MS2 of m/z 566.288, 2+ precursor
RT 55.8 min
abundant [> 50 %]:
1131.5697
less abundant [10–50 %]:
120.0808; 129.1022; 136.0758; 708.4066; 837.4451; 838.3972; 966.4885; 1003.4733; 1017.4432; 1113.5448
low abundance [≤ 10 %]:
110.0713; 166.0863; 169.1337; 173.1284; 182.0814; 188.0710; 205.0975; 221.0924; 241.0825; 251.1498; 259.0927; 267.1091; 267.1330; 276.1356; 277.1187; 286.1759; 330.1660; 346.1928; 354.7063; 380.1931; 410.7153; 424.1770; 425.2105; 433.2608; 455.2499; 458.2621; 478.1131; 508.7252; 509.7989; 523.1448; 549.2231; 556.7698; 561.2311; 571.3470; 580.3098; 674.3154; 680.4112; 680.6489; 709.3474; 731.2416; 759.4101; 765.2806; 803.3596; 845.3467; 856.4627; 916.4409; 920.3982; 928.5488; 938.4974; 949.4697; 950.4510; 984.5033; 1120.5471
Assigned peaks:
y1 +F	166.09
y3 +EE	424.18
y4 +H	561.23
y5 +L	674.32
y6 +E	803.36
y7 +L	916.44
y8 +S	1003.47
b4	458.26
b5 +L	571.35
b5(2+)	286.18
b6 +H	708.41
b6(2+)	354.71
b7 +E	837.45
b8 +E	966.49
y2-H2O	277.12
b6-NH3(2+)	346.19
b7-NH3(2+)	410.72
b8-NH3	949.47
a6	680.41
a8	938.50
parent	1131.57
int SLE	330.17
int ELH	380.19
imm(H)	110.07
imm(F)	120.08
Call: KSLELHEEF
Match confidence: 0.99
PTMs: none | Elemental formula: C51H78N12O17 | Intensity explained: 63% | Bond coverage: 8 of 8 | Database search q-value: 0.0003 | Protein's organism: Homo sapiens | Residues the ladder does not order: none

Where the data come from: The biological source of the sample is Homo sapiens. Sample conditions: material: primary tumor tissue (colon); clinical group: colorectal adenocarcinoma; extract: HLA class I peptides (W6/32 immunoprecipitation). Enzyme field: none; sample not digested. Spectrometer: Orbitrap Ascend.